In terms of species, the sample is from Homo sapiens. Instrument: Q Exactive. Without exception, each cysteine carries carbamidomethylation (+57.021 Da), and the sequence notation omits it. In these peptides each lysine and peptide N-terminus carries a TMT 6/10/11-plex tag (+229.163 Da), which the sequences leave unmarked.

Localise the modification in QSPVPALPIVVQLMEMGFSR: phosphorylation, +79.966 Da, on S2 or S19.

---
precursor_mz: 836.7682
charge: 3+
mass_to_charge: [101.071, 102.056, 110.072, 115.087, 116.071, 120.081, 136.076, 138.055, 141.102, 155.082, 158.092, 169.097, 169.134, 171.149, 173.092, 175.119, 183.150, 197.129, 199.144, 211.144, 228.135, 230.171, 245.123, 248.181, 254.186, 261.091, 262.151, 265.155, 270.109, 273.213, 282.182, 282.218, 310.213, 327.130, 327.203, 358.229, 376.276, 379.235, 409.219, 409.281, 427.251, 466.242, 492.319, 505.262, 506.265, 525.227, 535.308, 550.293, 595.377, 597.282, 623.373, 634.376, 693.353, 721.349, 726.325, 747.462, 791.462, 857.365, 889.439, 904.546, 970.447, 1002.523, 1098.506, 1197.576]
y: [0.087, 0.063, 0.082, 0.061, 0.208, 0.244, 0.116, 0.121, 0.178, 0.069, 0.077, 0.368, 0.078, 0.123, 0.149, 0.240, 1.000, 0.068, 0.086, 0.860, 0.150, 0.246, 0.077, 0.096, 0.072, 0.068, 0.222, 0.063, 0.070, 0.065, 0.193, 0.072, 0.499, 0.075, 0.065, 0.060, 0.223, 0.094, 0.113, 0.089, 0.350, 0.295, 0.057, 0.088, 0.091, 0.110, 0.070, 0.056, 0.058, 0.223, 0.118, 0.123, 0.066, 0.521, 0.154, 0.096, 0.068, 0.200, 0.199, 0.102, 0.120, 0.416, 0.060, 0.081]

The site is S2, that is, QS(ph)PVPALPIVVQLMEMGFSR. A modification at S2 accounts for y(4) at 466.242, b(4) at 721.349 and b(7) at 1002.523, whereas one at S19 does not.

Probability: 0.99
Ion assignments: 101.071: immonium Q | 102.056: immonium E | 120.081: immonium F | 158.092: y(1)-NH3 | 175.119: y(1) | 230.171: tag ion | 245.123: y(2)-NH3 | 262.151: y(2) | 282.182: internal PAL | 310.213: internal PIV | 327.203: internal VVQ | 358.229: b(1) | 379.235: internal PALP | 409.219: y(3) | 409.281: internal PIVV | 427.251: b(2)-H3PO4 | 466.242: y(4) | 492.319: internal PALPI | 525.227: b(2) | 597.282: y(5) | 623.373: b(4)-H3PO4 | 693.353: a(4) | 721.349: b(4) | 726.325: y(6) | 791.462: b(6)-H3PO4 | 857.365: y(7) | 889.439: b(6) | 904.546: b(7)-H3PO4 | 970.447: y(8) | 1002.523: b(7) | 1098.506: y(9) | 1197.576: y(10)